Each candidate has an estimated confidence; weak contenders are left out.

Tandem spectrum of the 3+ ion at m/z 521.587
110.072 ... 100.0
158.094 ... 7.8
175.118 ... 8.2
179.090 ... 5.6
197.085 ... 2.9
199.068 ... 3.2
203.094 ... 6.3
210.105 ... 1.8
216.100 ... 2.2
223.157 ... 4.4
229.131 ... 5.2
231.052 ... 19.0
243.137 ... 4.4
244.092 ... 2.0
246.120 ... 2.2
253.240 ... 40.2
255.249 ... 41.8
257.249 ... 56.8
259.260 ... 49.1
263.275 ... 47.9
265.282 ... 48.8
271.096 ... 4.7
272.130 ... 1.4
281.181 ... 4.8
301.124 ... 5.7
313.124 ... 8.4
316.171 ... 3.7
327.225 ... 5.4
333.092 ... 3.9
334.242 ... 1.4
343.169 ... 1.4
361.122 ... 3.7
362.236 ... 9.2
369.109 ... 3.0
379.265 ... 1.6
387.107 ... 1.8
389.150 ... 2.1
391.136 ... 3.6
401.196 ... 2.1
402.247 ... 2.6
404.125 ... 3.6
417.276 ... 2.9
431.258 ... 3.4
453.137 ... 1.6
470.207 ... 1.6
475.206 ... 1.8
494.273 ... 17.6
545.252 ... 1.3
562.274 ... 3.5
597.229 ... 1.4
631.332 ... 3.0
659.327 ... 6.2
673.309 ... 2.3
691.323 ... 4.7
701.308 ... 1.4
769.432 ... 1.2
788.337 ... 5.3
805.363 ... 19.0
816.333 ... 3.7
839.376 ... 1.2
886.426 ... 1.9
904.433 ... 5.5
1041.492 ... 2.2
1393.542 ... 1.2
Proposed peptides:
1. [+304.2071]-GC[+57.0215]HVNEC[+57.0215]LNR [0.99]
Mods: a TMTpro tag on the N-terminus, carbamidomethylation on C2 and carbamidomethylation on C7 | Calculated mass: 1561.7414 Da | Intensity explained: 33% | Bonds covered: 8 of 9 | Precursor neutral mass: 1561.739 Da | Residues the ladder does not order: L8-N9
Peak labels:
- immonium H, 110.072
- y1-17, 158.094
- y1, 175.118
- a1, 334.242
- b1, 362.236
- y3, 402.247
- int(NEC[+57.0215]), 404.125
- a2, 494.273
- y4-17, 545.252
- y4, 562.274
- a3, 631.332
- b3, 659.327
- y5-18, 673.309
- y5, 691.323
- y6-17, 788.337
- y6, 805.363
- y7-18, 886.426
- y7, 904.433
- y8, 1041.492

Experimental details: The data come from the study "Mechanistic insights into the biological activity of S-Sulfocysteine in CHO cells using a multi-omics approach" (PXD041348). The material is from Cricetulus griseus. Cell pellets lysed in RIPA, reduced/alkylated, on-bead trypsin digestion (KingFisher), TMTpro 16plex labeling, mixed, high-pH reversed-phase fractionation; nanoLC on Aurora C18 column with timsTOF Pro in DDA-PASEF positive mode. Experimental condition: run type: fraction series; strain: CHO-K1 GS; material: cells; extract: tryptic peptides, high pH reversed-phase fraction; fraction: fraction 2. Proteins were digested with trypsin. The data come from timsTOF Pro.